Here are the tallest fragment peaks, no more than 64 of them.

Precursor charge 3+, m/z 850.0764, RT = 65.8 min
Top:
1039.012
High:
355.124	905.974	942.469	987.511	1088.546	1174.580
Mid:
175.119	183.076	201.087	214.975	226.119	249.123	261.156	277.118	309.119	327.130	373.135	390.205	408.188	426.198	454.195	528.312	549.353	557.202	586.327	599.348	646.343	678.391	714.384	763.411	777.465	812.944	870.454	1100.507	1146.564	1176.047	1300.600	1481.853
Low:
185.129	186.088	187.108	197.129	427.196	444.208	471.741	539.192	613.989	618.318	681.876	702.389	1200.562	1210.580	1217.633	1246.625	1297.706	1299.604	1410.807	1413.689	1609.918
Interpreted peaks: y4 at 549.353, y5 +E at 678.391, y6 +V at 777.465, y12^2+ at 681.876, y13^2+ +Y at 763.411, y14^2+ +V at 812.944, y15^2+ +D at 870.454, y16^2+ +A at 905.974, y17^2+ +Y at 987.511, y18^2+ +C at 1039.012, y19^2+ +V at 1088.546, y21^2+ +GD at 1174.580, b2 +EA at 201.087, b4 +GD at 373.135, b2-H2O at 183.076, b4-H2O at 355.124, b5-H2O at 454.195, b6-H2O at 557.202, EF-CO internal at 249.123, EF internal at 277.118
Leading candidate: EAGDVCYADVYRDGTGVVEFVRK, probability 0.99
PTMs: none
Calculated monoisotopic mass: 2547.2064 Da
Precursor error: +0.4 ppm
Matched intensity: 62%
Backbone bonds with an ion: 12 of 22
Protein: Serine/arginine-rich splicing factor 1 (Srsf1, Q6PDM2)
Protein's organism: Mus musculus
Measured neutral mass: 2547.207 Da
Residues the ladder does not order: E1-A2, G3-D4, R12-V17, F20-K23

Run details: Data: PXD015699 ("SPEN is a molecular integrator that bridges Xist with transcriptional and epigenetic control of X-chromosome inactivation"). The biological material was derived from Mus musculus. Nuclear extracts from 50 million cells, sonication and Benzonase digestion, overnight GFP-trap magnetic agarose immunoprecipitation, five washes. Protein cleavage by trypsin. For these measurements the instrument was Q Exactive HF-X and fragmentation was done by HCD.